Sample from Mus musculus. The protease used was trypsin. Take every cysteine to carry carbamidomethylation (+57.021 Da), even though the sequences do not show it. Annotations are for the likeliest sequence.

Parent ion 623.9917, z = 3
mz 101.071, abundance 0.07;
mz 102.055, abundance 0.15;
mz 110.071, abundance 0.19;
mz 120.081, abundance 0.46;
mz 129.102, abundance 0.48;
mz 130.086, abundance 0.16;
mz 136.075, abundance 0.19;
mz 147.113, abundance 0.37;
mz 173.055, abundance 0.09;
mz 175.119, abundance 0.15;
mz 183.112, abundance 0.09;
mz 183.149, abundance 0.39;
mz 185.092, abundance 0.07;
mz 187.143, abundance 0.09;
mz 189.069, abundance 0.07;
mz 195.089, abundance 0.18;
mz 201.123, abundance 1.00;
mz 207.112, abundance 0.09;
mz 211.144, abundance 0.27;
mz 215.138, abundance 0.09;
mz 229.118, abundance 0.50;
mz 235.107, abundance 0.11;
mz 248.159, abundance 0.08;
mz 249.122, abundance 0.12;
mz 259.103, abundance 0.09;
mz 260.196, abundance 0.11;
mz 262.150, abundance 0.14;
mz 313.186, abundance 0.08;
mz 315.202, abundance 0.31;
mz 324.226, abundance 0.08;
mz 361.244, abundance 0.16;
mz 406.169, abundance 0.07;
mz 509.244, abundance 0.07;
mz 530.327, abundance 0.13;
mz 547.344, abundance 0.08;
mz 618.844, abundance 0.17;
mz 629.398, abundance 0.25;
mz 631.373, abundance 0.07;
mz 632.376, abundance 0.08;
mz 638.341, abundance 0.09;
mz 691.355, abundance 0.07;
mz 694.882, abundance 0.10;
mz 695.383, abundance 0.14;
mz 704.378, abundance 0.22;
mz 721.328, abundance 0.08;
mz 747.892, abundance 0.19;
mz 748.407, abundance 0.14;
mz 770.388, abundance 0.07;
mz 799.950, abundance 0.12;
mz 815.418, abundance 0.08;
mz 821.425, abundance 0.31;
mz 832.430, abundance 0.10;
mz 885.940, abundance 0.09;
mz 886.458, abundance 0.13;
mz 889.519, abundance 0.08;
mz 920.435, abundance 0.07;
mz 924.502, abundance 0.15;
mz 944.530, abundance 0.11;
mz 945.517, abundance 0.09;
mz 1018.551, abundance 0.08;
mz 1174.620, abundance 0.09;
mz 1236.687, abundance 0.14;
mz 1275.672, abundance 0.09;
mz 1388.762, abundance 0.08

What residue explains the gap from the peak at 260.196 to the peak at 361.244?
Here the gap is 101.048, a match for threonine (T) with its residue mass of 101.048.

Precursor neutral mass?
With 1.00728 as the proton mass, (m/z − 1.00728) × 3 = 1868.953 Da.

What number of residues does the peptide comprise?
Residues: 17.

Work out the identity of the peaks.
m/z 147.11: y_1 +K
m/z 260.20: y_2 +L
m/z 361.24: y_3 +T
m/z 547.34: y_5 +SV
m/z 924.50: y_8 +YDV
m/z 1236.69: y_11 +PSK
m/z 618.84: y_11 2+
m/z 704.38: y_13 2+ +GN
m/z 747.89: y_14 2+ +S
m/z 821.43: y_15 2+ +F
m/z 885.94: y_16 2+ +E
m/z 229.12: b_2 +VE
m/z 129.10: y_1-H2O
m/z 130.09: y_1-NH3
m/z 201.12: a_2
m/z 185.09: internal-PS
m/z 187.14: internal-TL-CO
m/z 207.11: internal-FS-CO
m/z 215.14: internal-TL
m/z 235.11: internal-FS
m/z 259.10: internal-SGN
m/z 313.19: internal-PSK
m/z 406.17: internal-FSGN
m/z 102.06: E immonium
m/z 120.08: F immonium
m/z 136.08: Y immonium

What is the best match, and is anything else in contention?
VEFSGNPSKYDVSVTLK (secure, 99%)
Looks chimeric with: GDVPILTTEDSIVSKPAK (3+), giving b_2 173.06, y_3 315.20, y_5 530.33, y_6 629.40, y_12 1275.67, y_13 1388.76